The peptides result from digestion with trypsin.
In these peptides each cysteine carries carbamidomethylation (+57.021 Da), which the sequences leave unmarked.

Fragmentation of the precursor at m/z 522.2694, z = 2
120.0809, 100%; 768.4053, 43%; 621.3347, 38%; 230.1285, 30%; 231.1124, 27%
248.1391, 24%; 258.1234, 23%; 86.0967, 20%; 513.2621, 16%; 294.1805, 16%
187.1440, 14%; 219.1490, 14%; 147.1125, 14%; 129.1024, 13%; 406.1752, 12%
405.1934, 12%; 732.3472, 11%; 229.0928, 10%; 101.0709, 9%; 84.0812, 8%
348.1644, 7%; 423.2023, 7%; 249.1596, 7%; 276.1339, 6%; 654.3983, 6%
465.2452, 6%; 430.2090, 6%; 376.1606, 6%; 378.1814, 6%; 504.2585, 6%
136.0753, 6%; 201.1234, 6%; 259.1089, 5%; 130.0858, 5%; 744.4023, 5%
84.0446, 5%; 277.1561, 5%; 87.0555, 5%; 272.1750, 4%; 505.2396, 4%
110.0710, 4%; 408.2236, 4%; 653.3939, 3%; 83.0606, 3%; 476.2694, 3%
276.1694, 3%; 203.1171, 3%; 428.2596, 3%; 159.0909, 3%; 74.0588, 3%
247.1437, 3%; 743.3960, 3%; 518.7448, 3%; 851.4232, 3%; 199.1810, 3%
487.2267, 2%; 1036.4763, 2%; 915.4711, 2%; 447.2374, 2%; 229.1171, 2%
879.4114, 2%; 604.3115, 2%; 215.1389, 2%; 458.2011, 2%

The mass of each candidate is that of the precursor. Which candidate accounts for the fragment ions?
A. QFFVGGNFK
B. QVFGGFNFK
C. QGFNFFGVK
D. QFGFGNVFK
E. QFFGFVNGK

The answer is A.

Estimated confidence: 99%
Assignments: 147.1125 = y1 +K, 294.1805 = y2 +F, 408.2236 = y3 +N, 465.2452 = y4 +G, 621.3347 = y6 +VG, 768.4053 = y7 +F, 915.4711 = y8 +F, 276.1339 = b2 +QF, 423.2023 = b3 +F, 129.1024 = y1-H2O, 130.0858 = y1-NH3, 276.1694 = y2-H2O, 277.1561 = y2-NH3, 447.2374 = y4-H2O, 604.3115 = y6-NH3, 258.1234 = b2-H2O, 259.1089 = b2-NH3, 405.1934 = b3-H2O, 406.1752 = b3-NH3, 504.2585 = b4-H2O, 505.2396 = b4-NH3, 732.3472 = b7-H2O, 879.4114 = b8-H2O, 101.0709 = a1, 248.1391 = a2, 513.2621 = p-H2O++, 219.1490 = int. FV-CO, 229.0928 = int. GGN, 247.1437 = int. FV, 376.1606 = int. GGNF, 84.0446 = Imm-Q-NH3, 84.0812 = Imm-K-NH3, 87.0555 = Imm-N, 120.0809 = Imm-F